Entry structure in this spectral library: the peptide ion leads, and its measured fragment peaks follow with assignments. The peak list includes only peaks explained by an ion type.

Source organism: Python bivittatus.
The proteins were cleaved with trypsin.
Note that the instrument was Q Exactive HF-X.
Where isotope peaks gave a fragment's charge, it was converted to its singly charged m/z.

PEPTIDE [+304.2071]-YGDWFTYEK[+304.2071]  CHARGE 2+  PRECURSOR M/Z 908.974
120.081	3	Imm-F
136.076	3	Imm-Y
159.092	3	Imm-W
249.123	2	internal FT
305.214	26	whole tag
440.283	15	a1
451.319	42	y1
468.278	25	b1
525.299	7	b2
562.353	3	y2-H2O
580.362	23	y2
640.326	72	b3
743.426	27	y3
798.410	10	a4
826.405	28	b4
826.461	3	y4-H2O
844.474	29	y4
945.479	10	a5
973.473	29	b5
991.542	19	y5
1046.526	4	a6
1056.510	11	b6-H2O
1074.521	21	b6
1177.621	29	y6
1209.587	4	a7
1219.573	7	b7-H2O
1237.584	10	b7
1292.645	4	y7
1338.632	2	a8
1349.670	14	y8
1366.627	20	b8
1816.937	100	parent
Conf.: 99%